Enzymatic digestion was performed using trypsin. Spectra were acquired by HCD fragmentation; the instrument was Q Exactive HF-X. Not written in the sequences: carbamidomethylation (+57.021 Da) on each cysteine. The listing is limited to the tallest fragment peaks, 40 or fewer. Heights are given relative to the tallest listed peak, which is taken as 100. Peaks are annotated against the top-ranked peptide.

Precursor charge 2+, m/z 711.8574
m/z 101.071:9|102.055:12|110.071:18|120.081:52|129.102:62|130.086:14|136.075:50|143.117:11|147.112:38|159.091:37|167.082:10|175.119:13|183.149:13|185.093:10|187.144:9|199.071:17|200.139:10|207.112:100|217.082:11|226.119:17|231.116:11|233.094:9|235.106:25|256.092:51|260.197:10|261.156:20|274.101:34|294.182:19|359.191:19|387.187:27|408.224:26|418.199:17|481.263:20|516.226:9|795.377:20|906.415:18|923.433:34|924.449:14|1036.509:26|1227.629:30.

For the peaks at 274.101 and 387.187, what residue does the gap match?
The observed gap, 113.086, agrees with the residue mass of leucine or isoleucine (L/I), 113.084.

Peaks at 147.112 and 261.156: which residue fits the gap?
A gap of 114.044 fits asparagine (N), residue mass 114.043.

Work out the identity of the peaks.
147.112 (y1 +K), 261.156 (y2 +N), 408.224 (y3 +F), 795.377 (y6 +NCI), 923.433 (y7 +Q), 1036.509 (y8 +I), 217.082 (b2 +DT), 274.101 (b3 +G), 387.187 (b4 +L), 129.102 (y1-H2O), 130.086 (y1-NH3), 906.415 (y7-NH3), 199.071 (b2-H2O), 256.092 (b3-H2O), 359.191 (a4), 516.226 (IQNC internal), 101.071 (imm(Q)), 120.081 (imm(F))

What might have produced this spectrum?
DTGLIQNCIFNK (confident)

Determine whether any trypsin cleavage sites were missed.
No missed sites.

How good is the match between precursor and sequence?
With a calculated m/z of 711.8559, the error comes to +2.1 ppm.

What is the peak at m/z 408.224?
That peak, m/z 408.224, is y3: the last 3 residues (FNK), charge 1+.

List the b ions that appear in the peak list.
b2, b3 and b4.